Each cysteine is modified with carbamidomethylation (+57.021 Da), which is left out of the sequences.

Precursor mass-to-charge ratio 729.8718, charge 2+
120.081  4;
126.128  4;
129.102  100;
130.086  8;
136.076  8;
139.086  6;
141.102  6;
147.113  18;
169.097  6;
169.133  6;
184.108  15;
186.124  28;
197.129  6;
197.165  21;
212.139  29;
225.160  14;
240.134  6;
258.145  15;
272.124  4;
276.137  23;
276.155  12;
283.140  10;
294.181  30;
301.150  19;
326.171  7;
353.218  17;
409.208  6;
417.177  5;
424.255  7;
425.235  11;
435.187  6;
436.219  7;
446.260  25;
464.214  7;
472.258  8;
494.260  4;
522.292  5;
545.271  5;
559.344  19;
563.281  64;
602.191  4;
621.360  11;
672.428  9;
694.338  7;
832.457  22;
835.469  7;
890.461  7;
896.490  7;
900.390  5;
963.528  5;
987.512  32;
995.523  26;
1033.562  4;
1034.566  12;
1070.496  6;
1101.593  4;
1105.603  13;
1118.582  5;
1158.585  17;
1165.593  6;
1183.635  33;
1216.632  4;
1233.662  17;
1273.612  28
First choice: GKDYYCILGIEK
Estimated confidence: secure
Elemental formula: C66H103N15O20S
Precursor error: +4.5 ppm
Bonds covered: 10 of 11
Observed mass: 1457.729 Da
Order not shown by the fragments: G1-K2
Fragment annotation: 129.102 [y1-H2O], 130.086 [y1-NH3], 136.076 [immonium Y], 147.113 [y1], 169.097 [b2-NH3], 186.124 [b2], 258.145 [y2-H2O], 276.155 [y2], 283.140 [b3-H2O], 301.150 [b3], 436.219 [a4], 446.260 [y4], 464.214 [b4], 559.344 [y5], 602.191 [DYYC internal], 672.428 [y6], 832.457 [y7], 900.390 [b7], 995.523 [y8], 1070.496 [b9], 1158.585 [y9], 1273.612 [y10]

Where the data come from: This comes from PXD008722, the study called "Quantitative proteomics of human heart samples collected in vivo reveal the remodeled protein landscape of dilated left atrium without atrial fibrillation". Biological source: Homo sapiens. The digesting enzyme was trypsin. The peptide ions were fragmented by HCD; the mass spectrometer was Q Exactive.